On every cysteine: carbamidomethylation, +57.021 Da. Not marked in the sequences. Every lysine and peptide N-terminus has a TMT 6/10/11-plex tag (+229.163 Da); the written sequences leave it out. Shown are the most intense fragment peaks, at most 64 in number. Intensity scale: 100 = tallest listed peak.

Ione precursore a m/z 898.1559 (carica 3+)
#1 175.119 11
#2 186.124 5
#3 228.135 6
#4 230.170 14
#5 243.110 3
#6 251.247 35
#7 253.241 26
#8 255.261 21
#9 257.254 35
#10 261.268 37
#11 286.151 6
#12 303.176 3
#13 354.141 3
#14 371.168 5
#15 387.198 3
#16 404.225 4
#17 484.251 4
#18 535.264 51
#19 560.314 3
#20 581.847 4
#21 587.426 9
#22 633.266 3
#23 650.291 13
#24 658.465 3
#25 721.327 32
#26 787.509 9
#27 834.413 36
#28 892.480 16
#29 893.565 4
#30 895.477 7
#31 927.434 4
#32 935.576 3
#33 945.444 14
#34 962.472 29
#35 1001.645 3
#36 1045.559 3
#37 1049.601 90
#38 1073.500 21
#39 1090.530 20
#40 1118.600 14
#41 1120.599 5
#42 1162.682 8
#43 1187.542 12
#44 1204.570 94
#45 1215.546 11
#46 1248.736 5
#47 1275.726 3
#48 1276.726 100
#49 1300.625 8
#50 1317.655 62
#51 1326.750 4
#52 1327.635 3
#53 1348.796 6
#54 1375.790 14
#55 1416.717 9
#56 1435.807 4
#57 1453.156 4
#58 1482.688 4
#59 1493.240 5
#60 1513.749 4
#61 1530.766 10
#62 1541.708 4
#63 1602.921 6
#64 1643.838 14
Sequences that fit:
1. KAEFDINVLNQQLADMTQR	secure, 99%
Mods: only the fixed ones; Molecular formula: C111[13C]8H196N30[15N]2O36S; Share of listed intensity explained: 74%; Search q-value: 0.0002; Protein: IF rod domain-containing protein (MGAL_10B045472, A0A8B6FYZ0); Position in protein: 274-292; Observed mass: 2691.446 Da
Peaks accounted for: y1 at 175.119, IN internal at 228.135, tag ion at 230.170, NQ internal at 243.110, y2-17 at 286.151, y2 at 303.176, NQQ internal at 371.168, y3-17 at 387.198, y3 at 404.225, LNQQ internal at 484.251, y4 at 535.264, b6^2+ at 581.847, b1 at 587.426, y5-17 at 633.266, y5 at 650.291, b2 at 658.465, y6 at 721.327, b3 at 787.509, y7 at 834.413, p-17^3+ at 892.480, y8-17 at 945.444, y8 at 962.472, b5 at 1049.601, y9-17 at 1073.500, y9 at 1090.530, b6 at 1162.682, y10-17 at 1187.542, y10 at 1204.570, a7 at 1248.736, b7 at 1276.726, y11-17 at 1300.625, y11 at 1317.655, b8 at 1375.790, y12 at 1416.717, y13-17 at 1513.749, y13 at 1530.766, b10 at 1602.921, y14 at 1643.838

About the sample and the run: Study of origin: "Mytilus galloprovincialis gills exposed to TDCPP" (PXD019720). This sample is of Mytilus galloprovincialis origin. The sample: run type: fraction series; material: gills; mixed conditions: control, solvent control (acetone) and TDCPP 10 µg/L at 7 and 28 days; extract: high pH reversed-phase peptide fraction; fraction: fraction 7. Proteins were proteolysed with trypsin. Data acquired on LTQ Orbitrap Elite.